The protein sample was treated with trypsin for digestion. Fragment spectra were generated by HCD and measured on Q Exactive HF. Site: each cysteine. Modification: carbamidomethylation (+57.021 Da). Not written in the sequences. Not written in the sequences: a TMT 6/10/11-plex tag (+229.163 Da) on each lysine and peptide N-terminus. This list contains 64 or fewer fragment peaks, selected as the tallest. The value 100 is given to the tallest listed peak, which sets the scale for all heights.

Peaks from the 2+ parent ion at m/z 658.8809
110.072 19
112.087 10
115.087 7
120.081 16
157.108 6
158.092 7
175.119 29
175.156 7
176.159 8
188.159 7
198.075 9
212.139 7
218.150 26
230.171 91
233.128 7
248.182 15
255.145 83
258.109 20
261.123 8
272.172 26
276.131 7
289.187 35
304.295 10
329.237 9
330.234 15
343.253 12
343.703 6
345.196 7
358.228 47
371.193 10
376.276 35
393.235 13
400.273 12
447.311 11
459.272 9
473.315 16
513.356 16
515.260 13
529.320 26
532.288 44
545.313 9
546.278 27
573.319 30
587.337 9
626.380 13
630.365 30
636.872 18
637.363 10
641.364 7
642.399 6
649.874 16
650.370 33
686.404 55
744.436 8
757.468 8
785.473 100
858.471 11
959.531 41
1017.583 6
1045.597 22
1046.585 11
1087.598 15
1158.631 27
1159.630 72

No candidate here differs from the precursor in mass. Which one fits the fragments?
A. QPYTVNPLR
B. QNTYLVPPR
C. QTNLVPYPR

C, that is, QTNLVPYPR.

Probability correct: 99%
Peak assignments:
immonium R-NH3 112.087
y1-H2O 157.108
y1-NH3 158.092
y1 175.119
intact tag 230.171
int(PY-CO) 233.128
y2-NH3 255.145
int(PY) 261.123
y2 272.172
a1 330.234
b1 358.228
b2 459.272
y4-NH3 515.260
y4 532.288
b3 573.319
parent-H2O^2 649.874
parent-NH3^2 650.370
b4 686.404
y6 744.436
b5 785.473
y8 959.531
b7 1045.597